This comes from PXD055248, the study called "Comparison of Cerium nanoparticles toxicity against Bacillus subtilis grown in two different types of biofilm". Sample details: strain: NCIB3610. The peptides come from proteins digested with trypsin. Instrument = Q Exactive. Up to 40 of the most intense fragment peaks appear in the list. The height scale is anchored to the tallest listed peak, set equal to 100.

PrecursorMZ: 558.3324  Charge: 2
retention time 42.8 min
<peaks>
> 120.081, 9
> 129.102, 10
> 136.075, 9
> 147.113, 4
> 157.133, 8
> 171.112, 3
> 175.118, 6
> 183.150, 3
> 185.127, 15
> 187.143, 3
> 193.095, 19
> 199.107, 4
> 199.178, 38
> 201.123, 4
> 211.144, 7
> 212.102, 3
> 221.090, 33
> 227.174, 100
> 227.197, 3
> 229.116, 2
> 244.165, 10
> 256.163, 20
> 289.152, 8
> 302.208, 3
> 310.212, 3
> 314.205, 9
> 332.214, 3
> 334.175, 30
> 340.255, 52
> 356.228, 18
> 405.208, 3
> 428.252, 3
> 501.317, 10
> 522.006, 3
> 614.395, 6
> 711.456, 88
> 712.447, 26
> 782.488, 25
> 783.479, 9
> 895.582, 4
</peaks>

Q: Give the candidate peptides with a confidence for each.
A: GYLAPLVLNR
How sure: 99%
Lower-ranked matches: none found

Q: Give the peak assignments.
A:
- 711.46: y6
- 221.09: b2
- 334.18: b3
- 782.49: y7
- 193.10: a2
- 356.23: y6 2+
- 185.13: int LA
- 501.32: y4
- 136.08: immonium Y
- 157.13: int LA-CO
- 211.14: int PL
- 614.40: y5
- 175.12: y1
- 895.58: y8
- 183.15: int PL-CO
- 405.21: b4
- 310.21: int PLV

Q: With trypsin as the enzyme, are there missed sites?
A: The peptide contains none.

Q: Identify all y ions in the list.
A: y1, y4, y5, y6, y7 and y8.

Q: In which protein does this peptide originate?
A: Fructosamine deglycase FrlB (frlB, O32157), residues 291 to 300.